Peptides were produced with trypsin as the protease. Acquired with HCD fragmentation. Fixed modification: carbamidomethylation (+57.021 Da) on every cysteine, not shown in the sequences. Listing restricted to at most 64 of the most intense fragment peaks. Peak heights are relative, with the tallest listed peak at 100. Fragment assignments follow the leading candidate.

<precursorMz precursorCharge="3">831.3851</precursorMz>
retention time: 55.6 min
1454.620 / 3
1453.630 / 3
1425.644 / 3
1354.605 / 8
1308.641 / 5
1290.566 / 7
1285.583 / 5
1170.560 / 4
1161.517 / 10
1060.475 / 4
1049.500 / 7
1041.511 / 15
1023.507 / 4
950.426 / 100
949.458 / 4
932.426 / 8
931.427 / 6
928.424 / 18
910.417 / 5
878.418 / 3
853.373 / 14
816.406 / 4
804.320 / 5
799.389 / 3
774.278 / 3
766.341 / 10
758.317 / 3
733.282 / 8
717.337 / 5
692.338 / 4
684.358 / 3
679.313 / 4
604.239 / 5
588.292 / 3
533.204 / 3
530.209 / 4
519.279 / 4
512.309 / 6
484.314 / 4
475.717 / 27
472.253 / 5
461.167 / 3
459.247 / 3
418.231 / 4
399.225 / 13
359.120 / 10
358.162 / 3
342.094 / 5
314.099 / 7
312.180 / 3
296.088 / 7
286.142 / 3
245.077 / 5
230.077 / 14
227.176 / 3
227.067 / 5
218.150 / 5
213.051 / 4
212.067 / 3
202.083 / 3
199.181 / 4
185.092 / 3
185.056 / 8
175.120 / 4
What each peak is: y2 +AK (218.150), y4 +AE (418.231), y5 +T (519.279), y6 +C (679.313), y7 +S (766.341), y8 +S (853.373), y9 +P (950.426), y9^2 (475.717), y10 +V (1049.500), y22^2 (1161.517), b4 (399.225), b5 +I (512.309), b7 +GD (684.358), b8 +D (799.389), b9 +E (928.424), b10 +I (1041.511), b11 +E (1170.560), b12 +D (1285.583), b9-H2O (910.417), b10-H2O (1023.507), b13-H2O (1354.605), b14-H2O (1425.644), a5 (484.314), internal-PS (185.092), internal-DE-H2O (227.067), internal-DE (245.077), internal-GLD (286.142), internal-DEI (358.162), internal-PSSCT (533.204), internal-PSSCTA (604.239)
Candidates, best first: {"LGLDIGDDEIEDSAVPSSCTAEAK": "confident"}
Chemical formula: C102H166N26O44S; Monoisotopic mass: 2491.1272 Da; Precursor error: +2.5 ppm; Share of listed intensity explained: 64%; Bonds covered: 17 of 23; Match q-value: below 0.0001; Precursor neutral mass: 2491.133 Da; Residues the ladder does not order: L1-G2, L3-D4, G6-D7, S13-A14, A21-E22, A23-K24
Apparently also in the isolation window: DNEFMTADNYETEDVEEFHR (3+), giving y1 (175.120), b2 (230.077), y2 (312.180), b3 (359.120), y3 (459.247), y4 (588.292), y5 (717.337), y6 (816.406), y7 (931.427), y8 (1060.475), y10 (1290.566), y11 (1453.630)